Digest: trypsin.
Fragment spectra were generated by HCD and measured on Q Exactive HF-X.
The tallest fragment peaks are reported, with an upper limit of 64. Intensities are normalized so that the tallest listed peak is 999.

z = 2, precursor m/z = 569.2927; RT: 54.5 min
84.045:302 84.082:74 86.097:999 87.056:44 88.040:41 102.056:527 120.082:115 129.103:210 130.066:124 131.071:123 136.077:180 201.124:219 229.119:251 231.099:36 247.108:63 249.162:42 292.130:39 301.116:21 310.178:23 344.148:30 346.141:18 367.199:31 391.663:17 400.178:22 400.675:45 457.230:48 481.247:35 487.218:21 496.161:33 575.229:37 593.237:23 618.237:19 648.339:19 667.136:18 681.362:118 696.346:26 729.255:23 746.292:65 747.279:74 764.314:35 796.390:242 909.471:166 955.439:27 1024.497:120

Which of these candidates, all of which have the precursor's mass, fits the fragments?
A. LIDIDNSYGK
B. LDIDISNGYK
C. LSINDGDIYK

Pick B, LDIDISNGYK. Looking at matched b and y ions, we get 3 for A, 9 for B and 3 for C.

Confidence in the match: almost certain, 99%
Peak labels:
ion	m/z
y2+	310.178
y3+	367.199
y4+	481.247
y6+	681.362
y7+	796.390
y8+	909.471
y9+	1024.497
b2+	229.119
b4+	457.230
y1-H2O+	129.103
a2+	201.124
internal DID	344.148
imm(K-NH3)	84.082
imm(L/I)	86.097
imm(N)	87.056
imm(D)	88.040
imm(Y)	136.077